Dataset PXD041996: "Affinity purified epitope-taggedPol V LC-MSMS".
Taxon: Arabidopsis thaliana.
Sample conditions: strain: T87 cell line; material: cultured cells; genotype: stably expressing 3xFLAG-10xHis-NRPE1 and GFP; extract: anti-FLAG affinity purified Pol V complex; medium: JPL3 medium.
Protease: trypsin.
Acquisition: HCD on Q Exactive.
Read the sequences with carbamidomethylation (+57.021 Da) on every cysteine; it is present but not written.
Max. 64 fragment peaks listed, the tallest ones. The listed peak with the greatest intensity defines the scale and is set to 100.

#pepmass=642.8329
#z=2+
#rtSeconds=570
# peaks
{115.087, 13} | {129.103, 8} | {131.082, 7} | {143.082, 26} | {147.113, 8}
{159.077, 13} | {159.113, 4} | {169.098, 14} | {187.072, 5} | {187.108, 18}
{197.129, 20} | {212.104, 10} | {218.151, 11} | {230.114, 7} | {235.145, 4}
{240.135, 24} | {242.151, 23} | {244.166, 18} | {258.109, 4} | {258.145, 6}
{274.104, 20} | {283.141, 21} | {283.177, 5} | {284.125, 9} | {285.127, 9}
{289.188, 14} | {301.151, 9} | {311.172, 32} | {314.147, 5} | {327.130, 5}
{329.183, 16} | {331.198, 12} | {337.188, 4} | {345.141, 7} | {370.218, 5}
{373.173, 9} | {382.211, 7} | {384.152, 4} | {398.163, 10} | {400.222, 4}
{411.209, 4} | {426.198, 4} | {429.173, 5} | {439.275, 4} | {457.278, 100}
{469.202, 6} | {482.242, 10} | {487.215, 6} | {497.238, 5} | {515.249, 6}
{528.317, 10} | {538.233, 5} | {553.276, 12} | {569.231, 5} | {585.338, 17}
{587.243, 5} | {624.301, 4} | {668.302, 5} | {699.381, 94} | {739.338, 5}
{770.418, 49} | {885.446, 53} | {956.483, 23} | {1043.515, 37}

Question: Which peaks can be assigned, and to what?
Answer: 147.113 (y1); 218.151 (y2); 289.188 (y3); 457.278 (y5); 528.317 (y6); 585.338 (y7); 699.381 (y9); 770.418 (y10); 885.446 (y11); 956.483 (y12); 1043.515 (y13); 143.082 (b2); 242.151 (b3); 329.183 (b4); 400.222 (b5); 515.249 (b6); 129.103 (y1-H2O); 311.172 (b4-H2O); 382.211 (b5-H2O); 497.238 (b6-H2O); 739.338 (b10-H2O); 115.087 (a2); 131.082 (internal-SA-CO); 159.077 (internal-SA); 159.113 (internal-VS-CO); 169.098 (internal-AP); 187.072 (internal-AD); 187.108 (internal-VS); 240.135 (internal-APA); 258.109 (internal-ADA); 258.145 (internal-AVS); 274.104 (internal-SAD); 283.141 (internal-GGAP); 345.141 (internal-SADA); 373.173 (internal-VSAD)

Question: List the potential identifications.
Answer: AAVSADAGGGAPAAAK
Posterior probability: 99%